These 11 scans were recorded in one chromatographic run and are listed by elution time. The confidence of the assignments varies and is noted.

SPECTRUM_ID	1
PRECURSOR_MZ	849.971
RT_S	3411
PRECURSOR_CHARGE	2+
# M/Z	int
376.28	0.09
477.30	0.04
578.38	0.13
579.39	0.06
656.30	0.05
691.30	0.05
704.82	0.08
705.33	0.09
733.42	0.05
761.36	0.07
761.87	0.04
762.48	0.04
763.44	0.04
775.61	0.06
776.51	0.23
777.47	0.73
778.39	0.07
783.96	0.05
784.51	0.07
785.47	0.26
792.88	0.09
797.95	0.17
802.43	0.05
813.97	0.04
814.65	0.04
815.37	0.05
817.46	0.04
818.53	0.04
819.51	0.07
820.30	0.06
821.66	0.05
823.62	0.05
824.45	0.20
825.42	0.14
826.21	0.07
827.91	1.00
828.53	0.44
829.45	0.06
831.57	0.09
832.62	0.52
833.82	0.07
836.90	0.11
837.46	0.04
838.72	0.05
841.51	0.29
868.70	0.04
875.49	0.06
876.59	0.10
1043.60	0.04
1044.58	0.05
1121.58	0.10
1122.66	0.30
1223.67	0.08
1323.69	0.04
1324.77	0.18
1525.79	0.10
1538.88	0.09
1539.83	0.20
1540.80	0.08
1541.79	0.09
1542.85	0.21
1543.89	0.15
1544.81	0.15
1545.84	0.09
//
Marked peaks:
mz,ion
656.30,y6
824.45,y8 +PA
1121.58,y11 +PSI
1323.69,y13 +TT
376.28,b1 +(tmtpro)-A
477.30,b2 +T
578.38,b3 +T
875.49,b6 +PSI
1043.60,b8 +PA
1122.66,b9-H2O
579.39,b3 isotope
Proposed peptide: (tmtpro)-ATTPSIPAPATPDR
Confidence: 0.55
Not ruled out: -

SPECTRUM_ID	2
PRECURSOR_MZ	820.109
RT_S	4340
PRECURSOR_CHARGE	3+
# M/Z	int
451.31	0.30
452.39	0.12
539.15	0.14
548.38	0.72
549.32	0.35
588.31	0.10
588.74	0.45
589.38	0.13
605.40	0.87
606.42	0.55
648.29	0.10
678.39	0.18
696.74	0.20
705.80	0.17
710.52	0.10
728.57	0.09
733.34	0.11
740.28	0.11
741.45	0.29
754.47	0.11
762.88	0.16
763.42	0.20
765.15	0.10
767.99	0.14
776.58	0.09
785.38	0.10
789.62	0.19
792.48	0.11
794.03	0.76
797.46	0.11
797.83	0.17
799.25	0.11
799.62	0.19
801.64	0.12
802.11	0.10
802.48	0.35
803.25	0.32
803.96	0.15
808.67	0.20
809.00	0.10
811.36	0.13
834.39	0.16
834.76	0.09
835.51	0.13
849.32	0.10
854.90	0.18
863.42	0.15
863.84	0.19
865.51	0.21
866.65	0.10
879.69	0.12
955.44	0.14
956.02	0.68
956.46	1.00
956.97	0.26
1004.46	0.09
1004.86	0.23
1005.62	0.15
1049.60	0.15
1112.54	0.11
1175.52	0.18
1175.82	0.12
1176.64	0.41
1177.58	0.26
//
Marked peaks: none made
Proposed peptide: unassigned

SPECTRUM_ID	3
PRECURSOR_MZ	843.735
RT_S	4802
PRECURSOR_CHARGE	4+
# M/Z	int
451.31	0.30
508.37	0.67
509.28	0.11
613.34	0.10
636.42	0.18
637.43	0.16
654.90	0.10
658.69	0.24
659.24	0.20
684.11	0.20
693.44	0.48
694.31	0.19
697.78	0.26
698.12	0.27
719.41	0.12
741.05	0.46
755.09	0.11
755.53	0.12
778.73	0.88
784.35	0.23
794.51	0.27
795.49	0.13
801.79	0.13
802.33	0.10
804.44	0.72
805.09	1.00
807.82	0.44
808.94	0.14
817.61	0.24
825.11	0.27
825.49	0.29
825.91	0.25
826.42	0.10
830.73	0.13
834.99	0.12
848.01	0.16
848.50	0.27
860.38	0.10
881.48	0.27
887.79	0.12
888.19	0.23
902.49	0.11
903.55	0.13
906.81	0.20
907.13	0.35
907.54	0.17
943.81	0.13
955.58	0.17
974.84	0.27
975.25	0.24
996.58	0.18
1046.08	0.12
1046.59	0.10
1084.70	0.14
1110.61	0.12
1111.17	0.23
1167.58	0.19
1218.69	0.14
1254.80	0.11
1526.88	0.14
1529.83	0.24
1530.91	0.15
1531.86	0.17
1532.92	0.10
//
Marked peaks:
mz,ion
451.31,y1 +K(tmtpro)
508.37,y2 +G
636.42,y3 +Q
693.44,y4 +G
881.48,y6 +ST
654.90,b8++
719.41,b9++ +E
755.09,b10++ +A
804.44,b11++ +V
848.01,b12++ +S
996.58,b15++ +PSI
1046.08,b16++ +V
1110.61,b17++ +E
794.51,y5 or b2
509.28,y2 isotope
694.31,y4 isotope
Proposed peptide: (tmtpro)-K(tmtpro)GTVSGVAEAVSPSIVEISASTGQGK(tmtpro)
Confidence: 0.99
Not ruled out: -

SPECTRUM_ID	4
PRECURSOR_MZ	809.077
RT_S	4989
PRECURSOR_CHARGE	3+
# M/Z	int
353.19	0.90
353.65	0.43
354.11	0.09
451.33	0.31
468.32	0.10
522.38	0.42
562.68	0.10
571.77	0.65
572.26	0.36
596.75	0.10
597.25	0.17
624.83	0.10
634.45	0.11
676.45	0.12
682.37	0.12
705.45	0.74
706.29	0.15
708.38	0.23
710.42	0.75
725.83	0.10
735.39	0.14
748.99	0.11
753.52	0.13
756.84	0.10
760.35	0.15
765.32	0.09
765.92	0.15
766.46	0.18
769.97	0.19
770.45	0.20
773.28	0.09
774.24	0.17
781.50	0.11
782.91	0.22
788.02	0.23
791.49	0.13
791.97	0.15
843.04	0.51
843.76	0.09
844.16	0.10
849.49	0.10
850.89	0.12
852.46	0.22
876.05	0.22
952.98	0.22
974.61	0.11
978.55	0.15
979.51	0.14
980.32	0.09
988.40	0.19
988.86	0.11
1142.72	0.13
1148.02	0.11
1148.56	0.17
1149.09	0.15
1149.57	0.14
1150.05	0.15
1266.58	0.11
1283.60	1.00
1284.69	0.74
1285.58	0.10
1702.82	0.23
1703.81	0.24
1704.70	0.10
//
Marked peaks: none made
Proposed peptide: no peptide assigned

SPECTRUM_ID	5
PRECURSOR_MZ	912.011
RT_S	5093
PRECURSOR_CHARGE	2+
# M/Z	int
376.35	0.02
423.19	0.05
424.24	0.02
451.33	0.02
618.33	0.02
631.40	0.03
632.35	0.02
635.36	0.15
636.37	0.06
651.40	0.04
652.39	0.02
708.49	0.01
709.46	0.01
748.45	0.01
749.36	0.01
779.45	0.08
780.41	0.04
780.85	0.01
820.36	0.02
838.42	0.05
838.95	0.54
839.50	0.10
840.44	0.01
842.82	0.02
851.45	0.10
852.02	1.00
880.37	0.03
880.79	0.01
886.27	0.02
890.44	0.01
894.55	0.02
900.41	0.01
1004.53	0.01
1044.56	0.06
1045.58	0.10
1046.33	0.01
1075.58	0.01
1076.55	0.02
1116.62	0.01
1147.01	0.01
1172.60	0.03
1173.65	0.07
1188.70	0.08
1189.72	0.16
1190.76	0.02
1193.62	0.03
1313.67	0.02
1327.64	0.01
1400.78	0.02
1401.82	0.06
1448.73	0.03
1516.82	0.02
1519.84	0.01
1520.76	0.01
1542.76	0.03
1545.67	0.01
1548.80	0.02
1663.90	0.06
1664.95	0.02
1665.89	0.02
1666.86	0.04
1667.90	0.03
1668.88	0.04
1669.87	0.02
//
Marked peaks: none made
Proposed peptide: no peptide assigned

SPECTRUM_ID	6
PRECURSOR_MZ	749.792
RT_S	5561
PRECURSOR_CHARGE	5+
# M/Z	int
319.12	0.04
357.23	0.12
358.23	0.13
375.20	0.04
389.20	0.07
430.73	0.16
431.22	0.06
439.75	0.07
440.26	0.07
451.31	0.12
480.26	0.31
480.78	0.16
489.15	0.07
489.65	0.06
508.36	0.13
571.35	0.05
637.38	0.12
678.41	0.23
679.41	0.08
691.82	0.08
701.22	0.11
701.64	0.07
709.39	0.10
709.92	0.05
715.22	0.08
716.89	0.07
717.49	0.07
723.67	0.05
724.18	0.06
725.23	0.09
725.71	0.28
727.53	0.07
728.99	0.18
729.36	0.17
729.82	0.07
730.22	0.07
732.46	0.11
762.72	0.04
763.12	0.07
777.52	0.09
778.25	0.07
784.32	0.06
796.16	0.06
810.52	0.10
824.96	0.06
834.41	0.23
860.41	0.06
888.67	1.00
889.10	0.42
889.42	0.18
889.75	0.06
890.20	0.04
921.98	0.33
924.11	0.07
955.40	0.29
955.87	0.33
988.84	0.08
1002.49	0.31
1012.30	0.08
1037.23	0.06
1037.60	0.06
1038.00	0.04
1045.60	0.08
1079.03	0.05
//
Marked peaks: none made
Proposed peptide: none found

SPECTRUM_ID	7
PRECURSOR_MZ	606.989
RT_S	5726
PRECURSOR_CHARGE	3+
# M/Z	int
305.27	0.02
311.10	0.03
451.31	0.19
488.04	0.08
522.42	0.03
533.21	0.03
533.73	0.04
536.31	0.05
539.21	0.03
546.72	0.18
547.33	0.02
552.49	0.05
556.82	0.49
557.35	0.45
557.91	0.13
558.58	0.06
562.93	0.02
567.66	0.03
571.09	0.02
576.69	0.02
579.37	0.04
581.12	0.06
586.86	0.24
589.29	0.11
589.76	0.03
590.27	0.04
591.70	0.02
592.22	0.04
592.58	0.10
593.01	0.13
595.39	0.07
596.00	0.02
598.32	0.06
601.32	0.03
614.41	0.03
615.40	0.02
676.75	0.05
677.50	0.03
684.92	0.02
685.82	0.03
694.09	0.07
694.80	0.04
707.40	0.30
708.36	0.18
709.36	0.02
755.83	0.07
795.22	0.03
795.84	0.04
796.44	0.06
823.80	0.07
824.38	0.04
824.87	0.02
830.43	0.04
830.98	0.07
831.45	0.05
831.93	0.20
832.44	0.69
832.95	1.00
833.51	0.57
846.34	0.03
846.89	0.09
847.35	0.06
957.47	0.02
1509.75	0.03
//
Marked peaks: none made
Proposed peptide: no confident match

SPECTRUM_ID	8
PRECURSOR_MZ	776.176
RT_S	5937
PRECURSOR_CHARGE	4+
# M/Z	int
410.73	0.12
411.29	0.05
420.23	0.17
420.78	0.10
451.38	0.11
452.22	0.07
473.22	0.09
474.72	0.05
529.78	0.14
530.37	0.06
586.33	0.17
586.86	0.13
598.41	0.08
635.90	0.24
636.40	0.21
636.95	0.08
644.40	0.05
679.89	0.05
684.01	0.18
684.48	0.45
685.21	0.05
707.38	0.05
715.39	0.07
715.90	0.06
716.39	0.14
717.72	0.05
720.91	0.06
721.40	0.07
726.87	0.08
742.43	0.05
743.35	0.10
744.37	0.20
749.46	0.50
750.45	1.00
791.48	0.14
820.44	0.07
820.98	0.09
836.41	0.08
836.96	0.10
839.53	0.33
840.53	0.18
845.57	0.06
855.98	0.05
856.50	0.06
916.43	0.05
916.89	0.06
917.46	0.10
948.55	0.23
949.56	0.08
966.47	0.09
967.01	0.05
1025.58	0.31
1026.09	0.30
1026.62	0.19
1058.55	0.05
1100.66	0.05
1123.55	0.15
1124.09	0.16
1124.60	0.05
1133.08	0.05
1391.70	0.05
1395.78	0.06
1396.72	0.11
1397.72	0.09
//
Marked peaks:
mz,ion
451.38,y1 +K(tmtpro)
598.41,y2 +F
742.43,y4 +GS
839.53,y5 +P
420.23,y5++
836.41,y13++
916.43,y14++ +C(cam)
966.47,y15++ +V
1058.55,b9
635.90,b11++ +LV
716.39,b12++ +C(cam)
856.50,b7-H2O
917.46,a8
840.53,y5 isotope
Proposed peptide: (tmtpro)-AAIDGAAAILVC(cam)TPEYAGTLPGSFK(tmtpro)
Confidence: 0.90
Not ruled out: -

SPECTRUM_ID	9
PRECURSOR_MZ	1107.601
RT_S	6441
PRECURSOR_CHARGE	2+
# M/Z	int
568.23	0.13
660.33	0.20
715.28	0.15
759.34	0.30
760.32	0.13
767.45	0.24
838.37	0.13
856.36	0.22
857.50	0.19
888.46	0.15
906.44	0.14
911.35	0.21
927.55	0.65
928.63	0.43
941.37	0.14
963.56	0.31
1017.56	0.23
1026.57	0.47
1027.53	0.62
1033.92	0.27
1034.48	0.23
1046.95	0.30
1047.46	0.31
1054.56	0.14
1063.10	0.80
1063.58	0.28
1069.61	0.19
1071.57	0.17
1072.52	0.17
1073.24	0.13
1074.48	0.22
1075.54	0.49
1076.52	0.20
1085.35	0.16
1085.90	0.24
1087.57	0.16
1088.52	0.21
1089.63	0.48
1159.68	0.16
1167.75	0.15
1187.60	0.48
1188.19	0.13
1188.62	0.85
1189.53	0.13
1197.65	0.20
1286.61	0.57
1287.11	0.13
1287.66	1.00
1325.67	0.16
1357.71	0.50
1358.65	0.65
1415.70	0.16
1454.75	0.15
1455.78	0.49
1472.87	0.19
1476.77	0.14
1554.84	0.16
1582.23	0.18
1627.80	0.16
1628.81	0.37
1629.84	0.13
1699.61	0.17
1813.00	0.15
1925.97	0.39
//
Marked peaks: none made
Proposed peptide: no reliable match

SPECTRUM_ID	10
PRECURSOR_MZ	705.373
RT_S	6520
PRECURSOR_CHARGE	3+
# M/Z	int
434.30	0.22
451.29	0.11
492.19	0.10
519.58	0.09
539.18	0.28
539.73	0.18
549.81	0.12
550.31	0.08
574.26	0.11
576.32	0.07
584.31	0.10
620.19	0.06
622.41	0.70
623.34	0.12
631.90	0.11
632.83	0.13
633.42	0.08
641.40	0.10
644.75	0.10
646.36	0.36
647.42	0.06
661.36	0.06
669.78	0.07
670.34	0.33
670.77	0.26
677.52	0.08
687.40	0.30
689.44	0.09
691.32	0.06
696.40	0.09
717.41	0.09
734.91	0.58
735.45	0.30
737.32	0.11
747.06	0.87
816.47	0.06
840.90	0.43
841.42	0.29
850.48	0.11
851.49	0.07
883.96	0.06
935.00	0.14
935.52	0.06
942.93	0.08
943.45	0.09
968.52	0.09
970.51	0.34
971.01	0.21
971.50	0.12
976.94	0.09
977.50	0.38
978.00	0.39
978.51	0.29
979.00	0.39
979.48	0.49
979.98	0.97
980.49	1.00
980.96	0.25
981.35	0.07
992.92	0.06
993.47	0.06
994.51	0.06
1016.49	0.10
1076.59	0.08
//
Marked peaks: none made
Proposed peptide: unassigned

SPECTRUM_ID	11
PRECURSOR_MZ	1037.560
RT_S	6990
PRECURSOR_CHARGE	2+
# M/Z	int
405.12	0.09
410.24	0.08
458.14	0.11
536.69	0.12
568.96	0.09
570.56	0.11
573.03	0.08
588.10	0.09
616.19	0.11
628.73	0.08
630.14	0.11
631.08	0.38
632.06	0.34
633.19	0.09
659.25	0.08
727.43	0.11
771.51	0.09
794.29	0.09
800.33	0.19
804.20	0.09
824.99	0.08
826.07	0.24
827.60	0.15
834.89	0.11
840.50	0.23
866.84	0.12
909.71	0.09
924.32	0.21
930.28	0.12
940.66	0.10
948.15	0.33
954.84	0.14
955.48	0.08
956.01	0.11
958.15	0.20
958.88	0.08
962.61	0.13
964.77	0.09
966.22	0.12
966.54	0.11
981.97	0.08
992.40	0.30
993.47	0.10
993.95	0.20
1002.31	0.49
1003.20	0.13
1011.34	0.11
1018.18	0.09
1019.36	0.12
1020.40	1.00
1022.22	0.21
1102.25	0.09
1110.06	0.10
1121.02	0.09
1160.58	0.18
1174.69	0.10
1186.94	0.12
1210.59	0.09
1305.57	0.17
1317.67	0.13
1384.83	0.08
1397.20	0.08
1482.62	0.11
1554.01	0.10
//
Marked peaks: none made
Proposed peptide: no reliable match

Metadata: Species: Streptomyces formicae. Sample conditions: material: whole-cell biomass; medium: SFM agar; time: 5 days growth. Proteolysis was carried out with trypsin. The peptide ions were fragmented by CID; the mass spectrometer was Orbitrap Eclipse. Low-resolution MS/MS; allow 0.5 m/z on fragment masses.